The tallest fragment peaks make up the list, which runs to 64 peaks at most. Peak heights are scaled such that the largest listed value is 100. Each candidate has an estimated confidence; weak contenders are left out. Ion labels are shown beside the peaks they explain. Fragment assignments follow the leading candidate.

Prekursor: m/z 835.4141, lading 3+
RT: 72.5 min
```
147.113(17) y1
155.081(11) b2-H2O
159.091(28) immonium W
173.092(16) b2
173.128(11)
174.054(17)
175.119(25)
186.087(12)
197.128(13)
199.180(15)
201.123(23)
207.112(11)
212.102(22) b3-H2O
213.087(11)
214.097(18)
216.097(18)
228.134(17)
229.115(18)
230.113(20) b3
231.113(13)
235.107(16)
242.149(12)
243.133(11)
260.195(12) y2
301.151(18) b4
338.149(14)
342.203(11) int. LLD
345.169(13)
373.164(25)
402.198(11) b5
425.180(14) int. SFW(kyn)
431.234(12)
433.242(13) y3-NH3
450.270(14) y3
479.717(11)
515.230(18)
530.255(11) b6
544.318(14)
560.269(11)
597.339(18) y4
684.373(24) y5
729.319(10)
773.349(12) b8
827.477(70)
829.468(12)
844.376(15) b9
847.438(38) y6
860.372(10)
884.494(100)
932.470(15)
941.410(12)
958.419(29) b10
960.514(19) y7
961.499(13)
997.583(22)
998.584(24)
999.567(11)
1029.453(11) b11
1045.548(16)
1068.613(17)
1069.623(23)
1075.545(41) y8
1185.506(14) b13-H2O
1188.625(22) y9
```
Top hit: ATGATQQDANASSLLDIYSFW(kyn)LK
Probability correct: 90%
Also possible: none in contention
PTMs: oxidation to kynurenine on W21
Backbone bonds with an ion: 18 of 22
Precursor neutral mass: 2503.220 Da
Stretches of unproven order: A1-T2, Q7-D8, S12-L14

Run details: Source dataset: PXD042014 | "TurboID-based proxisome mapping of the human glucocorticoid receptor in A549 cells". Species sampled: Homo sapiens. Protein digestion was performed with trypsin. How were the spectra acquired? On Q Exactive HF, using HCD.